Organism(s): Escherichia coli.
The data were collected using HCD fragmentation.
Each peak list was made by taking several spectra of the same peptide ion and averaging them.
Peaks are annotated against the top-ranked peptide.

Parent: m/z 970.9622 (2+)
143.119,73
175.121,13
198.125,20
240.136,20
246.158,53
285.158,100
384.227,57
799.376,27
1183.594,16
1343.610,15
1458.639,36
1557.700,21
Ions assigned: 175.121 y1 +R, 246.158 y2 +A, 799.376 y7, 1183.594 y11, 1343.610 y12 +C[Carbamidomethyl], 1458.639 y13 +D, 1557.700 y14 +V, 285.158 b2 +[Carbamidomethyl]-LN, 384.227 b3 +V, 143.119 a1
Proposed peptides:
- [Carbamidomethyl]-LNVVDC[Carbamidomethyl]GDLVYAFGDAR | 0.99
PTMs: carbamidomethylation on the N-terminus and carbamidomethylation on C6
Molecular formula: C84H129N23O28S
Monoisotopic mass: 1939.9098 Da
Share of listed intensity explained: 91%
Protein match: Agmatinase (speB, P60651)
Organism: Escherichia coli